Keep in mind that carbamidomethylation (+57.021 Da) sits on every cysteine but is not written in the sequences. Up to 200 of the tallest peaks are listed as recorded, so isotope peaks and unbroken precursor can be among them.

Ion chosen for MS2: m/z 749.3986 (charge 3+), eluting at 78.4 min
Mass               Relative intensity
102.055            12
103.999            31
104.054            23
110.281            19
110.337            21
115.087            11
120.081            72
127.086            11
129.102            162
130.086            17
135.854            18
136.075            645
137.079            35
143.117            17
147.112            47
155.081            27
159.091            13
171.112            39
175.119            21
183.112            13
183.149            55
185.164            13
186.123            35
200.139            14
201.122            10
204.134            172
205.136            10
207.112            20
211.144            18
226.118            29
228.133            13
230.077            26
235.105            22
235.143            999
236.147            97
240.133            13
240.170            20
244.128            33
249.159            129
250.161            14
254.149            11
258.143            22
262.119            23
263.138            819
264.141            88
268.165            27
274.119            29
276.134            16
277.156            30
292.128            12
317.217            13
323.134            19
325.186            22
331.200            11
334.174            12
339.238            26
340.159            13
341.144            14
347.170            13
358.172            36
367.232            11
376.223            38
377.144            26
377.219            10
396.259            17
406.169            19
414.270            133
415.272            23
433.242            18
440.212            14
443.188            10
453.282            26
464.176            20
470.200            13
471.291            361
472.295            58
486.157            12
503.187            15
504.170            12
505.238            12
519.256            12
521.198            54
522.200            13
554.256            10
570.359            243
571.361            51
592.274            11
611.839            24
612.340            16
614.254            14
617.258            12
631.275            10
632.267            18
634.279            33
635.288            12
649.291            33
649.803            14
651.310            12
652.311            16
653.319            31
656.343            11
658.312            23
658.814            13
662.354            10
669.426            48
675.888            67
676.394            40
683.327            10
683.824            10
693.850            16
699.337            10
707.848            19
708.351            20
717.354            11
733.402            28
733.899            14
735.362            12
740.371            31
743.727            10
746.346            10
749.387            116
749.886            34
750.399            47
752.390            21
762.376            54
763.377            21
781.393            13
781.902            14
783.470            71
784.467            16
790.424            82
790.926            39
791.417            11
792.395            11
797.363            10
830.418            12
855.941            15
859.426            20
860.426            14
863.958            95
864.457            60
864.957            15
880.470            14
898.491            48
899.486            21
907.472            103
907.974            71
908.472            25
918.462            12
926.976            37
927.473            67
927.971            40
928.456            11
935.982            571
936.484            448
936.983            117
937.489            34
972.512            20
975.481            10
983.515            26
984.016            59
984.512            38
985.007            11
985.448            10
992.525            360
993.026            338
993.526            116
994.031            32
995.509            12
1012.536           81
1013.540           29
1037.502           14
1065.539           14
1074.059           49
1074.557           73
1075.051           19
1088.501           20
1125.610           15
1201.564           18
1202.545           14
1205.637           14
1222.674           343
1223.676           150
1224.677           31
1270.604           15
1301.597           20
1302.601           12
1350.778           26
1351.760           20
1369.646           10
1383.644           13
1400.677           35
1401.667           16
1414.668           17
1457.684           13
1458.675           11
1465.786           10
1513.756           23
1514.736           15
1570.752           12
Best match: VYIGSFNDKPINDNVVGPIGK (0.99)
Mods: none; Formula: C102H160N26O31; Monoisotopic mass: 2245.1743 Da; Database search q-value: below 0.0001; Residues the ladder does not order: P10-I11
Peak identities: immonium F (120.081) | int. GP-CO (127.086) | y1-H2O (129.102) | y1-NH3 (130.086) | immonium Y (136.075) | immonium Y 13C (137.079) | int. IG-CO (143.117) | y1 (147.112) | int. GP (155.081) | int. IG (171.112) | int. PI-CO (183.149) | y2-H2O (186.123) | int. IN-CO (200.139) | y2 (204.134) | y2 13C (205.136) | int. SF-CO (207.112) | int. PI (211.144) | int. IN (228.133) | int. ND (230.077) | int. SF (235.105) | a2 (235.143) | a2 13C (236.147) | int. IGS-H2O (240.133) | int. DK (244.128) | int. VGP (254.149) | int. IGS (258.143) | int. FN (262.119) | b2 (263.138) | b2 13C (264.141) | int. GPI (268.165) | int. GSF-H2O (274.119) | int. GSF (292.128) | y3 (317.217) | int. PIN (325.186) | int. YIG (334.174) | int. KPI (339.238) | int. NDK (358.172) | int. VGPI (367.232) | b3 (376.223) | int. FND (377.144) | y4-H2O (396.259) | int. GSFN (406.169) | y4 (414.270) | y4 13C (415.272) | b4 (433.242) | int. PIND (440.212) | int. NDNV (443.188) | int. KPIN (453.282) | int. SFND (464.176) | y5 (471.291) | y5 13C (472.295) | int. FNDK (505.238) | int. PINDN (554.256) | y6 (570.359) | y6 13C (571.361) | y12 2+ (611.839) | y12 2+ 13C (612.340) | int. PINDNV (653.319) | y7 (669.426) | y13 2+ (675.888) | y13 2+ 13C (676.394) | y14 2+ (733.402) | y14 2+ 13C (733.899) | precursor-NH3 3+ (743.727) | y8 (783.470) | y8 13C (784.467) | y15 2+ (790.424) | y15 2+ 13C (790.926) | y16 2+ (863.958) | y16 2+ 13C (864.457) | y16 2+ 13C2 (864.957) | y9 (898.491) | y17 2+ (907.472) | y17 2+ 13C (907.974) | y17 2+ 13C2 (908.472) | y18-H2O 2+ (926.976) | y18-NH3 2+ (927.473) | y18-NH3 2+ 13C (927.971) | y18 2+ (935.982) | y18 2+ 13C (936.484) | y18 2+ 13C2 (936.983) | y18 2+ 13C3 (937.489) | y19-H2O 2+ (983.515) | y19-NH3 2+ (984.016) | y19-NH3 2+ 13C (984.512) | y19-NH3 2+ 13C2 (985.007) | y19 2+ (992.525) | y19 2+ 13C (993.026) | y19 2+ 13C2 (993.526) | y19 2+ 13C3 (994.031) | y10-NH3 (995.509) | y10 (1012.536) | y10 13C (1013.540) | y20-NH3 2+ (1065.539) | y20 2+ (1074.059) | y20 2+ 13C (1074.557) | y20 2+ 13C2 (1075.051) | y12 (1222.674) | y12 13C (1223.676) | y12 13C2 (1224.677) | y13 (1350.778) | y14 (1465.786)

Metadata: Organism of origin: Marchantia polymorpha. Sample details: run type: fraction series; material: thallus with rhizoids; pooled conditions: Tak-1, Tak-2, Mpfer-1, Mpmri-1; extract: strong cation exchange fractionation; fraction: SCX fraction 8. Proteolysis was carried out with trypsin. Instrument: Q Exactive Plus, HCD.